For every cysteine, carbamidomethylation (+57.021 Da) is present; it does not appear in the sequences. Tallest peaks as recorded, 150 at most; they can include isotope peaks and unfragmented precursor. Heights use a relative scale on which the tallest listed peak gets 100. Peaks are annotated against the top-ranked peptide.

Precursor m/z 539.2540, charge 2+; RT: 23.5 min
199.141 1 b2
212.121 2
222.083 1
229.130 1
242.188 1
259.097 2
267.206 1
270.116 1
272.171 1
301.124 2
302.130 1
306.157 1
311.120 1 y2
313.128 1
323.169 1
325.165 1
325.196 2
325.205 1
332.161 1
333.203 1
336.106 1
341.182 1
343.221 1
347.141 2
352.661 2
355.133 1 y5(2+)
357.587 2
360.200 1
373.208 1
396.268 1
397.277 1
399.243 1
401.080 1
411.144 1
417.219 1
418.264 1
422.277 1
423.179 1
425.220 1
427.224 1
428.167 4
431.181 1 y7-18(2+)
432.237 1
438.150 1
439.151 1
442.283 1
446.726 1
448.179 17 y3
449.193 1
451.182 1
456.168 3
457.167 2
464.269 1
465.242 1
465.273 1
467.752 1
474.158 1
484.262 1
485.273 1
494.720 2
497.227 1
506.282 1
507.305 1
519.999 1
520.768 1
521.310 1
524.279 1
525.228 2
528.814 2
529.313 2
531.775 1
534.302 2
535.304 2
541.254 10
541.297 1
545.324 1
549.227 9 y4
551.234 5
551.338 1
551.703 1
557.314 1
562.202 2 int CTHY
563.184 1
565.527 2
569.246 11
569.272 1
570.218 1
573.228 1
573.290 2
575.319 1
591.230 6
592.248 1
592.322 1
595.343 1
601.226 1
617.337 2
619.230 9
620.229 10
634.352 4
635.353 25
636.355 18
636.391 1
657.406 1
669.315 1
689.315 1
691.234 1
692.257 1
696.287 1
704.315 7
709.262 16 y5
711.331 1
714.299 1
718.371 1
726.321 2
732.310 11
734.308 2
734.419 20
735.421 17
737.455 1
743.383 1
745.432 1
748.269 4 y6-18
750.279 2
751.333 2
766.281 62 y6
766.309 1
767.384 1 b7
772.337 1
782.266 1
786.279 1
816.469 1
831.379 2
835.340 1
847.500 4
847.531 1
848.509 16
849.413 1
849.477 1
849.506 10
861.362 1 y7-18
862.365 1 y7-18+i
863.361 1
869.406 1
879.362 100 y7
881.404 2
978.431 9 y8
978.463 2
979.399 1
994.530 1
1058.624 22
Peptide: VVLGCTHYE
Conf.: very high, 99%
Other possibilities: none
Modifications: only the fixed ones
Monoisotopic mass: 1076.4961 Da
Precursor mass error: -2.4 ppm
Intensity explained: 40%
Cleavages seen: 7 of 8
From protein: Glutamate racemase (murI, A0A0H3CCL4)
Residues: 201-209
Specificity: one end was not made by the enzyme

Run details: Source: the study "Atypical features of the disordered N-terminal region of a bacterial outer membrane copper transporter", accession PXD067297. Derived from Caulobacter vibrioides NA1000. The digestion used trypsin. These spectra were measured on timsTOF Pro.